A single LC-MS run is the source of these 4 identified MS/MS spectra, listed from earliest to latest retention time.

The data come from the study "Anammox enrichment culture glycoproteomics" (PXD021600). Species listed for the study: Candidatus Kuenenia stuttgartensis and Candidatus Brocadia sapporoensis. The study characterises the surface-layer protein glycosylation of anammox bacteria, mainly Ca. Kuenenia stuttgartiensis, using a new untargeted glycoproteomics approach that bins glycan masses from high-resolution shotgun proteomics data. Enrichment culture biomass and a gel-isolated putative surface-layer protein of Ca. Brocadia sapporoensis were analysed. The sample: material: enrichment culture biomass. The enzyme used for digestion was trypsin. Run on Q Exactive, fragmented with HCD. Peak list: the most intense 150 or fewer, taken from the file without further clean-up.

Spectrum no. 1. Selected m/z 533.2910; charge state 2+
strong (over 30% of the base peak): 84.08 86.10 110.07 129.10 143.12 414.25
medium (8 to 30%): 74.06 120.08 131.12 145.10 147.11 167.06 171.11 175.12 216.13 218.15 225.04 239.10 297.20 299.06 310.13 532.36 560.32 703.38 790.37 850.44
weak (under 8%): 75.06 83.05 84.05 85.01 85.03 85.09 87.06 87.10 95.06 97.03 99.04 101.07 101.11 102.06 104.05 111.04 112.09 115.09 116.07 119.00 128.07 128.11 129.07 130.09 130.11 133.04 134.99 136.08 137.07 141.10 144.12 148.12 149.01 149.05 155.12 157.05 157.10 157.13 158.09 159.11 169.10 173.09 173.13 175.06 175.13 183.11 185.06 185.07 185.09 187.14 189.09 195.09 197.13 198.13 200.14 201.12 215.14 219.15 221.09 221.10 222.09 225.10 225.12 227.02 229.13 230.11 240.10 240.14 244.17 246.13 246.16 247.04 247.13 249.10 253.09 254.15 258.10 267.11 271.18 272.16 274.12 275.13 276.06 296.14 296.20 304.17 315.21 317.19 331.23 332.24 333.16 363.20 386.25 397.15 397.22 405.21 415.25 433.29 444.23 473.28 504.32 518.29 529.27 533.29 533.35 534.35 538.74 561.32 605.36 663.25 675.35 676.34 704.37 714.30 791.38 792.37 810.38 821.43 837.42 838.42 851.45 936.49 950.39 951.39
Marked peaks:
175.12	y1 +R
405.21	y3 +TE
518.29	y4 +I
703.38	y6 +GQ
850.44	y7 +F
216.13	b2 +SK
363.20	b3 +F
158.09	y1-NH3
198.13	b2-H2O
533.29	precursor^2
333.16	internal-FGQ
74.06	T immonium
84.05	E-H2O immonium
84.08	K-NH3 immonium
86.10	L/I immonium
101.07	Q immonium
101.11	K immonium
102.06	E immonium
112.09	R-NH3 immonium
120.08	F immonium
85.09	K-NH3 immonium isotope
87.10	L/I immonium isotope
704.37	y6 isotope
851.45	y7 isotope
Proposed sequence: SKFGQITER [fairly high, 95%]
Modified residues: none | Monoisotopic mass: 1064.5615 Da
Probably mixed in: IC[Carbamidomethyl]DDSGQIR [z=2] - b2 274.12, y4 473.28, y5 560.32, y6 675.35, y7 790.37

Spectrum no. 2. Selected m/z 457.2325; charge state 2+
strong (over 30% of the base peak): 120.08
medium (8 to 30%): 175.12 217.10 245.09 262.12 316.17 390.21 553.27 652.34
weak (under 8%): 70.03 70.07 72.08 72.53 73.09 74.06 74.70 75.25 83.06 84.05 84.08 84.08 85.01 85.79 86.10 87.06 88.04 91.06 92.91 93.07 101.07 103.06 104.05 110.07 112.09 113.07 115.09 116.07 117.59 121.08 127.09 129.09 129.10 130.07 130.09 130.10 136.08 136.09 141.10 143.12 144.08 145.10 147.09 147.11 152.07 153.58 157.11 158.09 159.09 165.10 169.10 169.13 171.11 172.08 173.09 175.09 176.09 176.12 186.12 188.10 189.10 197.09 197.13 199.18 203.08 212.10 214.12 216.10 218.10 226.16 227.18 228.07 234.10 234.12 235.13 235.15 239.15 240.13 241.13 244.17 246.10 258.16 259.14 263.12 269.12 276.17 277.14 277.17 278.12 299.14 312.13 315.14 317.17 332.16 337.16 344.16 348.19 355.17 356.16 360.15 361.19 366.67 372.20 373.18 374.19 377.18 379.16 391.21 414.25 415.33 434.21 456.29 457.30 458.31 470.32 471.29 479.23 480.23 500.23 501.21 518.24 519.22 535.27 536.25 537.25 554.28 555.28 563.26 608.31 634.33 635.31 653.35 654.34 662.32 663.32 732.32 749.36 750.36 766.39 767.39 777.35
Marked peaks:
175.12	y1 +R
276.17	y2 +T
390.21	y3 +N
553.27	y4 +Y
277.14	y4^2
652.34	y5 +V
766.39	y6 +N
262.12	b2 +FN
361.19	b3 +V
157.11	y1-H2O
158.09	y1-NH3
258.16	y2-H2O
259.14	y2-NH3
372.20	y3-H2O
373.18	y3-NH3
535.27	y4-H2O
536.25	y4-NH3
634.33	y5-H2O
635.31	y5-NH3
749.36	y6-NH3
245.09	b2-NH3
344.16	b3-NH3
234.12	a2
186.12	internal-NV-CO
188.10	internal-NT-CO
214.12	internal-NV
216.10	internal-NT
278.12	internal-YN
377.18	internal-NVY
379.16	internal-YNT
72.08	V immonium
74.06	T immonium
87.06	N immonium
112.09	R-NH3 immonium
120.08	F immonium
136.08	Y immonium
73.09	V immonium isotope
121.08	F immonium isotope
176.12	y1 isotope
235.13	a2 isotope
246.10	b2-NH3 isotope
263.12	b2 isotope
277.17	y2 isotope
374.19	y3-NH3 isotope
391.21	y3 isotope
537.25	y4-NH3 isotope
554.28	y4 isotope
555.28	y4 2nd isotope
653.35	y5 isotope
750.36	y6-NH3 isotope
767.39	y6 isotope
Proposed sequence: FNVYNTR [high, 99%]
Modified residues: none | Monoisotopic mass: 912.4454 Da | Source protein: Strongly similar to cd1 nitrite reductase NirS (nirS, Q1Q4F5) | Location: 611-617

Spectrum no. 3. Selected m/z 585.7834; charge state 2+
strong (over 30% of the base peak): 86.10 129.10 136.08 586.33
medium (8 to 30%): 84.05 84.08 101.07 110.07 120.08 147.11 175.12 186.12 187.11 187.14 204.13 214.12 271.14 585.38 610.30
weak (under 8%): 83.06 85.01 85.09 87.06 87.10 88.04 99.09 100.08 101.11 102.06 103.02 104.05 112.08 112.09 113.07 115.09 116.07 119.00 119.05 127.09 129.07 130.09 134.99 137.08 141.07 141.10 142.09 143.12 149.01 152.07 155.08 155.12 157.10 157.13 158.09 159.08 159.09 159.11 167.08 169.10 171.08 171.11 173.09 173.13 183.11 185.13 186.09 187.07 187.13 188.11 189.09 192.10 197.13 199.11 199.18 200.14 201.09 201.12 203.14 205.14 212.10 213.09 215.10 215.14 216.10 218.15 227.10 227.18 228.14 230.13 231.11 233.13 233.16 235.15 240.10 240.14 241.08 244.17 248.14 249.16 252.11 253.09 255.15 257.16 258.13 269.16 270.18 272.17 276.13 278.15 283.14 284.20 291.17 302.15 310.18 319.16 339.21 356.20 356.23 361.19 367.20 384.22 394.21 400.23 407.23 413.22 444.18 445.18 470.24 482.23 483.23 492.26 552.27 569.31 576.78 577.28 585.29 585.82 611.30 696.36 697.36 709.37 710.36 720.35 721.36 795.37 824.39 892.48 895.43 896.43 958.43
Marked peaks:
175.12	y1 +R
610.30	y5
709.37	y6 +V
824.39	y7 +D
895.43	y8 +A
276.13	b2 +QF
158.09	y1-NH3
258.13	b2-H2O
444.18	b4-H2O
445.18	b4-NH3
101.07	a1
248.14	a2
576.78	precursor-H2O^2
84.05	Q-NH3 immonium
88.04	D immonium
112.09	R-NH3 immonium
120.08	F immonium
136.08	Y immonium
137.08	Y immonium isotope
577.28	precursor-H2O^2 isotope
611.30	y5 isotope
896.43	y8 isotope
Proposed sequence: QFADVGSQYR [high, 98%]
Modified residues: none | Monoisotopic mass: 1169.5465 Da

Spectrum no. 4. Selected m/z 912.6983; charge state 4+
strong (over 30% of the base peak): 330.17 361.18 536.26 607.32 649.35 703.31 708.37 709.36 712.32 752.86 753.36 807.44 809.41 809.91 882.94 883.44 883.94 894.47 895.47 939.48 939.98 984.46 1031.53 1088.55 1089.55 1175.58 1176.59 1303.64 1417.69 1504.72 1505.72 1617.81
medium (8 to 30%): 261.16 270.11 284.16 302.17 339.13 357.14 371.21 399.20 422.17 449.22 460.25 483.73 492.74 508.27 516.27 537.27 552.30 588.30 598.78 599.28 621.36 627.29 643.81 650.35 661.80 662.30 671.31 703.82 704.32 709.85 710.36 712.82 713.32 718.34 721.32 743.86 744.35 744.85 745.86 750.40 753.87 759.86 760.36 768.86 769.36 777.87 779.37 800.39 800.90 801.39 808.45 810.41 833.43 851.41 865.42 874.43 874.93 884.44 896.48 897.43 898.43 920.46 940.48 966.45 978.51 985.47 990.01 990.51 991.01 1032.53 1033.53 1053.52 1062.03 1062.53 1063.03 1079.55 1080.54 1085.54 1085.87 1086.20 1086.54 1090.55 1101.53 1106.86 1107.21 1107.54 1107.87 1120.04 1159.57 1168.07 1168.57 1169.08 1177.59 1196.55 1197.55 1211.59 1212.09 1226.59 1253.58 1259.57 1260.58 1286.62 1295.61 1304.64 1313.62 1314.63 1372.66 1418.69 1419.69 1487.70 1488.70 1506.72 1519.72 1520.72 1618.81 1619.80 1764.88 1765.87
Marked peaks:
361.18	y3 +DAR
460.25	y4 +V
607.32	y5 +F
708.37	y6 +T
807.44	y7 +V
894.47	y8 +S
1031.53	y9 +H
516.27	y9^2
1088.55	y10 +G
1175.58	y11 +S
588.30	y11^2
1303.64	y12 +Q
1417.69	y13 +N
1504.72	y14 +S
752.86	y14^2
1617.81	y15 +I
809.41	y15^2
1764.88	y16 +F
882.94	y16^2
939.48	y17^2 +L
990.01	y18^2 +T
1062.03	y20^2 +GS
1168.07	y22^2 +PD
1211.59	y23^2 +S
1106.86	y31^3
330.17	b3 +TDL
865.42	b8
978.51	b9 +I
1079.55	b10 +T
1226.59	b11 +M[Oxidation]
1313.62	b12 +S
536.26	y10-NH3^2
1286.62	y12-NH3
643.81	y12-NH3^2
1487.70	y14-NH3
743.86	y14-H2O^2
744.35	y14-NH3^2
874.43	y16-NH3^2
1053.52	y20-NH3^2
1159.57	y22-NH3^2
1295.61	b12-H2O
302.17	a3
261.16	internal-LF
270.11	internal-PDG
357.14	internal-SPDG
399.20	internal-PGPF
649.35	internal-PGPFHI
650.35	internal-PGPFHI isotope
744.85	y14-NH3^2 isotope
753.36	y14^2 isotope
753.87	y14^2 2nd isotope
808.45	y7 isotope
809.91	y15^2 isotope
810.41	y15^2 2nd isotope
874.93	y16-NH3^2 isotope
883.44	y16^2 isotope
883.94	y16^2 2nd isotope
884.44	y16^2 3rd isotope
895.47	y8 isotope
896.48	y8 2nd isotope
939.98	y17^2 isotope
940.48	y17^2 2nd isotope
990.51	y18^2 isotope
991.01	y18^2 2nd isotope
1032.53	y9 isotope
1033.53	y9 2nd isotope
1062.53	y20^2 isotope
1063.03	y20^2 2nd isotope
1080.54	b10 isotope
1089.55	y10 isotope
1090.55	y10 2nd isotope
1107.21	y31^3 isotope
1107.54	y31^3 2nd isotope
1107.87	y31^3 3rd isotope
1168.57	y22^2 isotope
1169.08	y22^2 2nd isotope
1176.59	y11 isotope
1177.59	y11 2nd isotope
1212.09	y23^2 isotope
1304.64	y12 isotope
1314.63	b12 isotope
1418.69	y13 isotope
1419.69	y13 2nd isotope
1488.70	y14-NH3 isotope
1505.72	y14 isotope
1506.72	y14 2nd isotope
1618.81	y15 isotope
1619.80	y15 2nd isotope
1765.87	y16 isotope
Proposed sequence: TDLPGPFHITM[Oxidation]SPDGSTLFISNQSGHSVTFVDAR [high, 99%]
Modified residues: oxidation on M11 | Monoisotopic mass: 3646.7362 Da